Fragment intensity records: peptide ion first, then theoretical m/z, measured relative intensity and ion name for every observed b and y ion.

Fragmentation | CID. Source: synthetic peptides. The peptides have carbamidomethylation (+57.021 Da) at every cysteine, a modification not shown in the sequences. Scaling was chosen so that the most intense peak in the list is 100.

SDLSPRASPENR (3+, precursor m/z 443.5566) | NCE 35
145.085 ... 1 = y2++
175.119 ... 11 = y1
203.066 ... 22 = b2
209.606 ... 1 = y3++
258.132 ... 3 = y4++
289.162 ... 3 = y2
301.648 ... 1 = y5++
316.150 ... 10 = b3
328.672 ... 1 = b6++
364.190 ... 1 = b7++
403.182 ... 9 = b4
407.706 ... 6 = b8++
415.217 ... 1 = y7++
418.204 ... 1 = y3
456.233 ... 1 = b9++
463.744 ... 64 = y8++
500.235 ... 2 = b5
507.260 ... 62 = y9++
515.257 ... 7 = y4
520.754 ... 1 = b10++
563.802 ... 100 = y10++
577.775 ... 4 = b11++
602.289 ... 1 = y5
621.315 ... 9 = y11++
673.326 ... 1 = y6
727.373 ... 1 = b7
814.405 ... 1 = b8
911.458 ... 1 = b9

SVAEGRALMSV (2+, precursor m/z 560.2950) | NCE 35
187.108 ... 14 = b2
205.118 ... 42 = y2
258.145 ... 7 = b3
336.159 ... 41 = y3
336.177 ... 41 = b7++
367.205 ... 1 = y7++
387.187 ... 8 = b4
392.719 ... 2 = b8++
431.726 ... 2 = y8++
444.209 ... 7 = b5
449.243 ... 12 = y4
458.239 ... 24 = b9++
467.245 ... 70 = y9++
501.755 ... 68 = b10++
516.779 ... 3 = y10++
520.280 ... 6 = y5
600.310 ... 8 = b6
671.347 ... 10 = b7
676.381 ... 3 = y6
733.403 ... 26 = y7
784.431 ... 90 = b8
862.445 ... 15 = y8
915.472 ... 100 = b9
933.482 ... 50 = y9
1002.504 ... 7 = b10
1032.551 ... 1 = y10

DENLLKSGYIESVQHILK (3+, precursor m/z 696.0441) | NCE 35
245.077 ... 10 = b2
260.197 ... 10 = y2
319.703 ... 1 = y5++
357.195 ... 1 = b6++
359.120 ... 21 = b3
369.237 ... 3 = y6++
373.281 ... 9 = y3
412.753 ... 15 = y7++
429.222 ... 1 = b8++
472.204 ... 22 = b4
477.274 ... 16 = y8++
510.340 ... 29 = y4
510.753 ... 29 = b9++
533.816 ... 17 = y9++
567.295 ... 6 = b10++
585.288 ... 22 = b5
615.348 ... 26 = y10++
631.817 ... 6 = b11++
638.398 ... 47 = y5
643.859 ... 5 = y11++
675.333 ... 9 = b12++
687.375 ... 9 = y12++
713.383 ... 4 = b6
724.867 ... 1 = b13++
737.467 ... 28 = y6
751.422 ... 54 = y13++
800.415 ... 7 = b7
807.964 ... 100 = y14++
824.499 ... 82 = y7
857.426 ... 41 = b15++
857.436 ... 41 = b8
864.506 ... 33 = y15++
913.968 ... 53 = b16++
921.528 ... 54 = y16++
953.541 ... 68 = y8
970.510 ... 54 = b17++
1020.500 ... 39 = b9
1066.625 ... 9 = y9
1133.584 ... 14 = b10
1229.689 ... 2 = y10
1262.626 ... 7 = b11
1286.710 ... 1 = y11
1349.658 ... 2 = b12
1373.742 ... 3 = y12
1448.727 ... 1 = b13
1501.837 ... 1 = y13
1576.785 ... 1 = b14
1614.921 ... 1 = y14
1713.844 ... 1 = b15

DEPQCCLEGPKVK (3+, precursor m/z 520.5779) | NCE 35
147.113 ... 1 = y1
236.168 ... 1 = y4++
245.077 ... 10 = b2
246.181 ... 1 = y2
264.679 ... 1 = y5++
342.130 ... 1 = b3
374.276 ... 1 = y3
385.742 ... 1 = y7++
465.758 ... 1 = y8++
470.188 ... 1 = b4
471.329 ... 1 = y4
528.350 ... 1 = y5
545.773 ... 2 = y9++
609.802 ... 2 = y10++
630.219 ... 1 = b5
657.393 ... 1 = y6
657.776 ... 1 = b11++
658.328 ... 100 = y11++
707.310 ... 1 = b12++
770.477 ... 1 = y7
790.249 ... 1 = b6
903.333 ... 1 = b7
930.508 ... 1 = y8
1032.376 ... 1 = b8
1090.538 ... 1 = y9
1186.450 ... 1 = b10

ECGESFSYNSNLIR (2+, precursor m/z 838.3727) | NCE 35
288.203 ... 8 = y2
290.081 ... 3 = b2
347.102 ... 3 = b3
401.287 ... 7 = y3
440.238 ... 1 = y7++
476.145 ... 3 = b4
515.330 ... 13 = y4
557.288 ... 1 = y9++
563.177 ... 2 = b5
600.804 ... 3 = y10++
602.362 ... 28 = y5
665.325 ... 1 = y11++
693.836 ... 4 = y12++
710.245 ... 8 = b6
716.405 ... 46 = y6
773.851 ... 7 = y13++
797.277 ... 6 = b7
879.468 ... 36 = y7
960.340 ... 5 = b8
966.500 ... 100 = y8
1074.383 ... 3 = b9
1113.569 ... 31 = y9
1161.415 ... 4 = b10
1200.601 ... 49 = y10
1275.458 ... 1 = b11
1329.643 ... 4 = y11
1386.665 ... 15 = y12
1388.542 ... 3 = b12
1501.626 ... 5 = b13
1546.695 ... 1 = y13

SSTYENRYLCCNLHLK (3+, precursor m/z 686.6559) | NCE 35
199.132 ... 1 = y3++
260.197 ... 3 = y2
276.119 ... 2 = b3
392.710 ... 4 = y6++
397.256 ... 5 = y3
419.688 ... 1 = b7++
439.182 ... 2 = b4
472.726 ... 8 = y7++
501.220 ... 3 = b8++
510.340 ... 4 = y4
529.268 ... 5 = y8++
557.762 ... 6 = b9++
568.225 ... 6 = b5
610.799 ... 4 = y9++
624.383 ... 10 = y5
637.777 ... 3 = b10++
682.268 ... 1 = b6
688.850 ... 1 = y10++
717.792 ... 3 = b11++
745.871 ... 37 = y11++
774.814 ... 2 = b12++
784.413 ... 15 = y6
810.393 ... 79 = y12++
831.356 ... 5 = b13++
838.369 ... 7 = b7
891.924 ... 100 = y13++
899.885 ... 10 = b14++
942.448 ... 92 = y14++
944.444 ... 27 = y7
956.427 ... 18 = b15++
985.964 ... 3 = y15++
1001.432 ... 5 = b8
1057.528 ... 5 = y8
1114.516 ... 4 = b9
1220.591 ... 1 = y9
1274.547 ... 1 = b10
1661.705 ... 1 = b13

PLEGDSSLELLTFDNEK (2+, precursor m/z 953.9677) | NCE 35
276.155 ... 1 = y2
340.187 ... 6 = b3
390.198 ... 11 = y3
397.208 ... 4 = b4
490.258 ... 2 = y8++
505.225 ... 20 = y4
512.235 ... 26 = b5
599.267 ... 7 = b6
611.322 ... 1 = y10++
652.294 ... 36 = y5
686.299 ... 4 = b7
698.354 ... 1 = y12++
753.341 ... 100 = y6
784.378 ... 2 = y14++
799.383 ... 8 = b8
848.899 ... 8 = y15++
866.425 ... 52 = y7
905.441 ... 5 = y16++
928.426 ... 24 = b9
979.509 ... 43 = y8
1041.510 ... 26 = b10
1108.552 ... 42 = y9
1154.594 ... 30 = b11
1221.636 ... 21 = y10
1255.642 ... 12 = b12
1308.668 ... 20 = y11
1395.700 ... 33 = y12
1402.710 ... 4 = b13
1510.727 ... 5 = y13
1517.737 ... 9 = b14
1567.749 ... 23 = y14
1631.780 ... 2 = b15
1696.791 ... 16 = y15
1760.823 ... 2 = b16
1809.875 ... 1 = y16

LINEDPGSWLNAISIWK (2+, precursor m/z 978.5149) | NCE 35
333.192 ... 7 = y2
341.218 ... 5 = b3
446.276 ... 3 = y3
470.261 ... 4 = b4
533.308 ... 28 = y4
565.821 ... 4 = y9++
585.288 ... 29 = b5
609.338 ... 2 = y10++
646.392 ... 5 = y5
682.341 ... 4 = b6
686.375 ... 15 = y12++
717.429 ... 9 = y6
739.362 ... 9 = b7
743.888 ... 7 = y13++
808.409 ... 9 = y14++
826.394 ... 11 = b8
831.472 ... 21 = y7
865.431 ... 34 = y15++
921.973 ... 15 = y16++
944.556 ... 22 = y8
1012.473 ... 10 = b9
1125.557 ... 10 = b10
1130.636 ... 17 = y9
1217.668 ... 7 = y10
1239.600 ... 8 = b11
1274.689 ... 4 = y11
1310.638 ... 5 = b12
1371.742 ... 100 = y12
1423.722 ... 24 = b13
1486.769 ... 18 = y13
1510.754 ... 2 = b14
1615.812 ... 5 = y14
1623.838 ... 11 = b15
1729.854 ... 3 = y15
1809.917 ... 2 = b16

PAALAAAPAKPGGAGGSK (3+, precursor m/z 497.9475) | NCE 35
147.113 ... 2 = y1
169.097 ... 16 = b2
210.116 ... 2 = y5++
234.145 ... 2 = y2
238.627 ... 1 = y6++
240.134 ... 25 = b3
267.138 ... 1 = y7++
291.166 ... 1 = y3
315.664 ... 7 = y8++
348.188 ... 5 = y4
353.218 ... 21 = b4
379.711 ... 4 = y9++
415.230 ... 7 = y10++
424.255 ... 25 = b5
463.756 ... 32 = y11++
476.246 ... 12 = y6
480.287 ... 46 = b11++
499.275 ... 1 = y12++
508.798 ... 2 = b12++
533.268 ... 5 = y7
534.793 ... 41 = y13++
537.309 ... 3 = b13++
566.330 ... 20 = b7
570.312 ... 69 = y14++
572.827 ... 2 = b14++
601.338 ... 5 = b15++
626.854 ... 26 = y15++
629.849 ... 1 = b16++
630.321 ... 40 = y8
662.373 ... 100 = y16++
663.382 ... 23 = b8
673.365 ... 8 = b17++
697.891 ... 45 = y17++
734.420 ... 12 = b9
758.416 ... 1 = y9
829.453 ... 1 = y10
862.515 ... 3 = b10
926.505 ... 5 = y11
1068.580 ... 1 = y13

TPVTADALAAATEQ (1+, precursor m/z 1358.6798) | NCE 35
448.204 ... 1 = y4
470.261 ... 1 = b5
519.241 ... 1 = y5
585.288 ... 5 = b6
590.278 ... 1 = y6
656.325 ... 8 = b7
703.362 ... 2 = y7
769.409 ... 23 = b8
774.399 ... 2 = y8
840.446 ... 35 = b9
889.426 ... 1 = y9
911.483 ... 62 = b10
960.463 ... 1 = y10
982.520 ... 100 = b11
1061.511 ... 2 = y11
1083.568 ... 27 = b12
1160.579 ... 1 = y12
1212.611 ... 99 = b13
1257.632 ... 1 = y13